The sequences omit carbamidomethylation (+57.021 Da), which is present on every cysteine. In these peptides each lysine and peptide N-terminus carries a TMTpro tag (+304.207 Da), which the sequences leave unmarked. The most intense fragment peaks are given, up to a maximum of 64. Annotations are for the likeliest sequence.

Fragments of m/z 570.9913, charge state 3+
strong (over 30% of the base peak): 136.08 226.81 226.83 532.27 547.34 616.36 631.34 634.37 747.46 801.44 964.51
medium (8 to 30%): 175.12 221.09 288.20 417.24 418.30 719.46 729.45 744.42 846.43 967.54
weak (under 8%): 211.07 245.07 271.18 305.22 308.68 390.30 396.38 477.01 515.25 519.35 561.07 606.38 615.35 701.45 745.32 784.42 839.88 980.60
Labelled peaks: 175.12 y1 +R, 288.20 y2 +I, 417.24 y3 +E, 532.27 y4 +D, 631.34 y5 +V, 744.42 y6 +L, 801.44 y7 +G, 964.51 y8 +Y, 418.30 b1 +I, 547.34 b2 +E, 634.37 b3 +S, 747.46 b4 +I, 967.54 b6 +YG, 271.18 y2-NH3, 515.25 y4-NH3, 784.42 y7-NH3, 616.36 b3-H2O, 729.45 b4-H2O, 390.30 a1, 519.35 a2, 606.38 a3, 719.46 a4, 221.09 int. YG, 245.07 int. DE, 136.08 imm. Y, 305.22 tag ion
Suggested sequence: IESIYGLVDEIR (50%); alternatively IESIYGLVDELR (50%)
The sequence fits with Ile and with Leu.

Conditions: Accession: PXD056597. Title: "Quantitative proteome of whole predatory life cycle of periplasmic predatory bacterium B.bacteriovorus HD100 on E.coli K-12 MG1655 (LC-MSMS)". Sample: Bdellovibrio bacteriovorus HD100. Recorded for this sample: strain: HD100 and K-12 MG1655; material: cell pellet; genotype: wild type; medium: Ca/HEPES buffer. Digestion was done with trypsin. Source instrument: Orbitrap Fusion Lumos.